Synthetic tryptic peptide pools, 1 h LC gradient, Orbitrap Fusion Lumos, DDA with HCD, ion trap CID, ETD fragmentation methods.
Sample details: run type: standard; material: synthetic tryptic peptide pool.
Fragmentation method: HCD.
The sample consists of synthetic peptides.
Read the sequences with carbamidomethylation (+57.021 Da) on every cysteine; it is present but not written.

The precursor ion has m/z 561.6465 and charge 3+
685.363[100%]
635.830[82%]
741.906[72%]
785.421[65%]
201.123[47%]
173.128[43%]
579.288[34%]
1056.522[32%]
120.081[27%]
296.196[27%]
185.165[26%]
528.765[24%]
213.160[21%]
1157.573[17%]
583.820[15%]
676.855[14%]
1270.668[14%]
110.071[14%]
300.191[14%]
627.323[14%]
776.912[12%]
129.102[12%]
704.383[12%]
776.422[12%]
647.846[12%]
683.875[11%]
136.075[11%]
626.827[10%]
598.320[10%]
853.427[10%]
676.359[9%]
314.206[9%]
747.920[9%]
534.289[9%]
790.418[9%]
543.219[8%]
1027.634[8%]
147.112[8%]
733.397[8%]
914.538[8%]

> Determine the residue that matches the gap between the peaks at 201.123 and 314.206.
gap=113.083; residue=leucine or isoleucine (L/I); residue mass=113.084

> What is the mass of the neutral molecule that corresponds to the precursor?
It comes to 1681.918 Da, via (m/z − 1.00728) × 3.

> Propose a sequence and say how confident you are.
LSIVLTPRFLSHDQG (confidence 0.99)

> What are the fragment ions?
685.363 [y12²⁺], 635.830 [y11²⁺], 741.906 [y13²⁺], 785.421 [y14²⁺], 201.123 [b2], 173.128 [a2], 579.288 [y10²⁺], 1056.522 [y9], 120.081 [imm. F], 296.196 [b3-H2O], 185.165 [internal-IV-CO], 528.765 [y9²⁺], 213.160 [internal-IV], 1157.573 [y10], 676.855 [y12-NH3²⁺], 110.071 [imm. H], 300.191 [internal-SIV], 627.323 [y11-NH3²⁺], 776.912 [y14-NH3²⁺], 776.422 [y14-H2O²⁺], 626.827 [y11-H2O²⁺], 676.359 [y12-H2O²⁺], 314.206 [b3], 543.219 [y5], 1027.634 [b9], 733.397 [y13-NH3²⁺]

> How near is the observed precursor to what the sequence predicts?
Expected m/z 561.6457; deviation +1.5 ppm.

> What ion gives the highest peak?
The signal at m/z 685.363 corresponds to y12²⁺, namely the last 12 residues (VLTPRFLSHDQG), charge 2+.